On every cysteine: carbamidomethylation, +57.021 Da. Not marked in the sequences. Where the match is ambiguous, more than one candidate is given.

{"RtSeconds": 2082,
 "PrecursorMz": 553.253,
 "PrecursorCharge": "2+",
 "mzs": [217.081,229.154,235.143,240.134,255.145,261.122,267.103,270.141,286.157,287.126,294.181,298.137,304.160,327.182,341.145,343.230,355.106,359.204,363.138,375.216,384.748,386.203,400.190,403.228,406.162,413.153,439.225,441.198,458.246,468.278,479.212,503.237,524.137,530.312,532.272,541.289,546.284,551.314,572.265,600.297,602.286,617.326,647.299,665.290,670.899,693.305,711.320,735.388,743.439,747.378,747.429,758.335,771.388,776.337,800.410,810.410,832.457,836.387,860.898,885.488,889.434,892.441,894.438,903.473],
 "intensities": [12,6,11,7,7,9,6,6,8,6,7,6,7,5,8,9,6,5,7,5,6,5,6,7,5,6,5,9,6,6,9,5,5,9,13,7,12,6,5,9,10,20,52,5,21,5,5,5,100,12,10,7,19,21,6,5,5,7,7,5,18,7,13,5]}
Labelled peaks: 403.228: y3, 532.272: y4, 647.299: y5, 776.337: y6, 889.434: y7, 217.081: b2, 386.203: y3-NH3, 758.335: y6-H2O, 441.198: b4-H2O
Candidates, best first:
1) TDLEDELDR, probability 0.99
Cleavages seen: 5 of 8
Order taken from the database: T1-D2, L7-R9

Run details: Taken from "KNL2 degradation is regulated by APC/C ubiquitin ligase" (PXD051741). Species sampled: Arabidopsis thaliana. Sample conditions: extract: IgG bead affinity purification, in-gel tryptic digest. Proteins were proteolysed with trypsin. Data acquired on maXis.